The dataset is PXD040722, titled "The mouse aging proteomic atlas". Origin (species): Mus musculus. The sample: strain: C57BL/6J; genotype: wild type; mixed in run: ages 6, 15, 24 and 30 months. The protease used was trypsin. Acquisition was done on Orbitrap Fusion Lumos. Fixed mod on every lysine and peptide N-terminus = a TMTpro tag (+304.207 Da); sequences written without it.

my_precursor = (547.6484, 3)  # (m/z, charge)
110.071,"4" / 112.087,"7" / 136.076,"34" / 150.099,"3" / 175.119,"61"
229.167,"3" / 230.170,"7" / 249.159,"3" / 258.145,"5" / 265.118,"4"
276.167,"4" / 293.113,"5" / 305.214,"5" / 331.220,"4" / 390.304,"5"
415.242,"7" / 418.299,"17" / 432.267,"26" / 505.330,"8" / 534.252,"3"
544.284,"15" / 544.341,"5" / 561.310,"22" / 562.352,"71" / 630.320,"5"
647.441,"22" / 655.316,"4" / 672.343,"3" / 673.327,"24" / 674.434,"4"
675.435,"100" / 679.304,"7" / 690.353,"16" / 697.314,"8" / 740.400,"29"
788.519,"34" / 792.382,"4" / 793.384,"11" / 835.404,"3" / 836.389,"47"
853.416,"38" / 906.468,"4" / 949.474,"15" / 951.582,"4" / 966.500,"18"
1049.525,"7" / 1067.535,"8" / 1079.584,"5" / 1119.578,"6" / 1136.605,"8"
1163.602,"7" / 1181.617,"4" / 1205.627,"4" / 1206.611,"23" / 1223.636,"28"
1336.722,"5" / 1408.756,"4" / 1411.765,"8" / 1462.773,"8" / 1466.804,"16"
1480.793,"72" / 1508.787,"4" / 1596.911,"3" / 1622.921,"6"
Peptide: ISGLIYEETRGV
Probability: 0.90
Monoisotopic mass: 1639.9106 Da
Mass error: +7.8 ppm
Cleavages seen: 8 of 11
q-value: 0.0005
Neutral mass: 1639.923 Da
Termini: one end was not made by the enzyme
Stretches of unproven order: E8-R10, G11-V12
Peak annotations:
110.071,"4" <?> / 112.087,"7" <immonium R-NH3> / 136.076,"34" <immonium Y> / 150.099,"3" <?> / 175.119,"61" <?>
229.167,"3" <?> / 230.170,"7" <?> / 249.159,"3" <?> / 258.145,"5" <int(SGL)> / 265.118,"4" <int(YE-CO)>
276.167,"4" <?> / 293.113,"5" <int(YE)> / 305.214,"5" <intact tag> / 331.220,"4" <?> / 390.304,"5" <a1>
415.242,"7" <?> / 418.299,"17" <b1> / 432.267,"26" <?> / 505.330,"8" <b2> / 534.252,"3" <?>
544.284,"15" <?> / 544.341,"5" <b3-H2O> / 561.310,"22" <y5> / 562.352,"71" <b3> / 630.320,"5" <?>
647.441,"22" <a4> / 655.316,"4" <?> / 672.343,"3" <y6-H2O> / 673.327,"24" <y6-NH3> / 674.434,"4" <?>
675.435,"100" <b4> / 679.304,"7" <?> / 690.353,"16" <y6> / 697.314,"8" <?> / 740.400,"29" <?>
788.519,"34" <b5> / 792.382,"4" <?> / 793.384,"11" <?> / 835.404,"3" <y7-H2O> / 836.389,"47" <y7-NH3>
853.416,"38" <y7> / 906.468,"4" <?> / 949.474,"15" <y8-NH3> / 951.582,"4" <b6> / 966.500,"18" <y8>
1049.525,"7" <?> / 1067.535,"8" <?> / 1079.584,"5" <y9> / 1119.578,"6" <y10-NH3> / 1136.605,"8" <y10>
1163.602,"7" <?> / 1181.617,"4" <?> / 1205.627,"4" <y11-H2O> / 1206.611,"23" <y11-NH3> / 1223.636,"28" <y11>
1336.722,"5" <?> / 1408.756,"4" <?> / 1411.765,"8" <?> / 1462.773,"8" <?> / 1466.804,"16" <b10>
1480.793,"72" <?> / 1508.787,"4" <?> / 1596.911,"3" <?> / 1622.921,"6" <?>